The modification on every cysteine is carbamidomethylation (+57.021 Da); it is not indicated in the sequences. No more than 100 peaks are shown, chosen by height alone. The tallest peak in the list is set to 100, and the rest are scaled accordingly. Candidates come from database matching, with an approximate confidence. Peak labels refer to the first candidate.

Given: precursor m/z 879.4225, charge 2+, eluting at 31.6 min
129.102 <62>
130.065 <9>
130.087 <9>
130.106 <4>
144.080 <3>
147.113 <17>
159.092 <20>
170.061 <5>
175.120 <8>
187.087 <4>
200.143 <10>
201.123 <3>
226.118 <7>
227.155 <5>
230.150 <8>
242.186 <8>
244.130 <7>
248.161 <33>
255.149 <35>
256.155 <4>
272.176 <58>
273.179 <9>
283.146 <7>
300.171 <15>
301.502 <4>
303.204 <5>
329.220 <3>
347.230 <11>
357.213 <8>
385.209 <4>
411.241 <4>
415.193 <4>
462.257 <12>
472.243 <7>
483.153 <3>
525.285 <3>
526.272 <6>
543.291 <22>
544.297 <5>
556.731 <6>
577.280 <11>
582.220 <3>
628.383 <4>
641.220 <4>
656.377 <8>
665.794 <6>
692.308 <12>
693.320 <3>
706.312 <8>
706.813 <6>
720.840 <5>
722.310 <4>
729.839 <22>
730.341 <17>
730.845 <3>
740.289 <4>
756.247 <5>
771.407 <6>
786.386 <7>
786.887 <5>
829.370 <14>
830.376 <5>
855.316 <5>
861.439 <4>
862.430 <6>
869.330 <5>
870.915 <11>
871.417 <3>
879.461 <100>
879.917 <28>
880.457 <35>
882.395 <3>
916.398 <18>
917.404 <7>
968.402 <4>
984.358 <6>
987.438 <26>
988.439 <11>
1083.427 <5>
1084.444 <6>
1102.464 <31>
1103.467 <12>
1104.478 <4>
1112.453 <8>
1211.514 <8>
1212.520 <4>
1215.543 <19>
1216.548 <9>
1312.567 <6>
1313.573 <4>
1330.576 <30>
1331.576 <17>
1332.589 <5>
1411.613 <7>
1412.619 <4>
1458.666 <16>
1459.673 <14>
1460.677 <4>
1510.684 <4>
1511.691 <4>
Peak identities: 147.11 (y1 +K), 248.16 (y2 +T), 347.23 (y3 +V), 462.26 (y4 +D), 577.28 (y5 +D), 692.31 (y6 +D), 829.37 (y7 +H), 415.19 (y7++), 916.40 (y8 +S), 987.44 (y9 +A), 1102.46 (y10 +D), 1215.54 (y11 +I), 1330.58 (y12 +D), 665.79 (y12++), 1458.67 (y13 +K), 729.84 (y13++), 786.39 (y14++ +L), 300.17 (b2 +WL), 543.29 (b4 +KD), 656.38 (b5 +I), 771.41 (b6 +D), 1411.61 (b12), 706.31 (b12++), 1510.68 (b13 +V), 129.10 (y1-H2O), 130.09 (y1-NH3), 230.15 (y2-H2O), 329.22 (y3-H2O), 1084.44 (y10-H2O), 1312.57 (y12-H2O), 720.84 (y13-H2O++), 411.24 (b3-NH3), 525.29 (b4-H2O), 526.27 (b4-NH3), 272.18 (a2), 628.38 (a5), 870.92 (parent-NH3++), 201.12 (int. VT), 242.19 (int. LK), 244.13 (int. KD), 357.21 (int. LKD), 472.24 (int. KDID), 159.09 (imm(W)), 130.11 (y1-H2O M+1), 273.18 (a2 M+1), 544.30 (b4 M+1), 706.81 (b12++ M+1), 730.34 (y13++ M+1), 730.85 (y13++ M+2), 786.89 (y14++ M+1), 830.38 (y7 M+1), 871.42 (parent-NH3++ M+1), 917.40 (y8 M+1), 988.44 (y9 M+1), 1103.47 (y10 M+1), 1104.48 (y10 M+2), 1216.55 (y11 M+1), 1313.57 (y12-H2O M+1), 1331.58 (y12 M+1), 1332.59 (y12 M+2), 1412.62 (b12 M+1), 1459.67 (y13 M+1), 1460.68 (y13 M+2), 1511.69 (b13 M+1)
First choice: WLKDIDASHDDDVTK, probability 99%
Chemical formula: C76H116N20O28; Calculated monoisotopic mass: 1756.8268 Da; Error: +2.1 ppm; Bond coverage: 14 of 14; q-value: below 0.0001; From protein: Multifunctional oxoglutarate decarboxylase/oxoglutarate dehydrogenase thiamine pyrophosphate-binding subunit/dihydrolipoyllysine-residue succinyltransferase subunit (OGH68_24680, A0ABY6IBF5); Taxon: Streptomyces peucetius

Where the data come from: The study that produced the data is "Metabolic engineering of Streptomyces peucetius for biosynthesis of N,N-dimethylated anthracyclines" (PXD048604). The sample was sourced from Streptomyces peucetius subsp. caesius. enzyme=trypsin. Spectra from Q Exactive HF, fragmentation method HCD.